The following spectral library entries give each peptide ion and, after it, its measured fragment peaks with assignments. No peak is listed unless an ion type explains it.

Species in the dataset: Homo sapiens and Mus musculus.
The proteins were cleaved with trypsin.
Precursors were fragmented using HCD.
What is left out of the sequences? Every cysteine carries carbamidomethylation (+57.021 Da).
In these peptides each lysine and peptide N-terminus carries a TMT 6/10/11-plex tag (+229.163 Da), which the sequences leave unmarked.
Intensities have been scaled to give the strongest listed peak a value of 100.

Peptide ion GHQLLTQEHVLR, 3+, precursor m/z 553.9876
110.071[20] [imm H]
175.119[55] [y_1]
230.170[98] [cleaved tag]
276.658[100] [b_3^2]
287.191[23] [b_1]
333.200[30] [b_4^2]
396.255[15] [a_2]
424.250[79] [b_2]
524.323[31] [y_4]
552.307[43] [b_3]
653.370[16] [y_5]
665.390[13] [b_4]
781.428[14] [y_6]
882.474[35] [y_7]
995.556[15] [y_8]
996.560[16] [y_8+i]
P(correct): 0.99

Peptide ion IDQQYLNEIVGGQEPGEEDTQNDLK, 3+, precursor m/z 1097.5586
136.075[20] [imm Y]
187.073[16] [internal-GE]
230.170[73] [cleaved tag]
244.092[20] [internal-DQ]
376.276[87] [y_1]
413.165[18] [internal-EPGE]
458.280[48] [b_2]
489.360[70] [y_2]
528.195[19] [internal-PGEED]
586.343[32] [b_3]
604.389[24] [y_3]
714.399[83] [b_4]
718.430[27] [y_4]
737.868[22] [y_11^2]
846.498[15] [y_5]
877.458[72] [b_5]
947.537[44] [y_6]
990.545[53] [b_6]
1062.563[19] [y_7]
1104.586[44] [b_7]
1191.596[23] [y_8]
1233.626[100] [b_8]
1346.704[26] [b_9]
1474.714[64] [y_11]
P(correct): 0.90